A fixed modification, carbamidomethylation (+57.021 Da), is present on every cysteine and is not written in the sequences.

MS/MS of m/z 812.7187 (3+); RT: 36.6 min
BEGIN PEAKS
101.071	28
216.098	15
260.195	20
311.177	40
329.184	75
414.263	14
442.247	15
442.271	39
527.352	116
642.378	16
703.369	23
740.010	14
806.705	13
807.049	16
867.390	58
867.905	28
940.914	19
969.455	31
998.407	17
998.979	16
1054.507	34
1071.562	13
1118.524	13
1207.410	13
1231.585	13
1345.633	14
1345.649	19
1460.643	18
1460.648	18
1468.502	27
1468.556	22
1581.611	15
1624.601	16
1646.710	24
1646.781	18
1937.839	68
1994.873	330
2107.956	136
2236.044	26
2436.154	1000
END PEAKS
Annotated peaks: 1994.873 (y18); 2107.956 (y19); 527.352 (y5); 329.184 (b3); 1937.839 (y17); 867.390 (y15(2+)); 311.177 (b3-18); 442.271 (b4); 1054.507 (y19(2+)); 969.455 (y17(2+)); 101.071 (immonium Q); 2236.044 (y20); 703.369 (b7); 260.195 (y2); 1345.649 (y12); 940.914 (y16(2+)); 1460.648 (y13); 1646.781 (y14); 807.049 (prec-17(3+)); 642.378 (y6); 216.098 (SQ internal); 1231.585 (y11); 806.705 (prec-18(3+)); 1118.524 (y20(2+)); 1071.562 (y10)
Interpretation: LSQLGGFSWDNCDEGKDPAVIK
Probability: 99%
PTMs: only the fixed ones
Chemical formula: C106H162N28O36S
Share of listed intensity explained: 49%
Backbone bonds with an ion: 14 of 21
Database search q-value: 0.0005
Species: Mus musculus

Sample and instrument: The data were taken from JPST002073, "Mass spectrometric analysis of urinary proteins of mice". The sample under study is from Mus musculus. Sample details: material: urine. Proteins were digested with trypsin. MS instrument: TripleTOF 5600.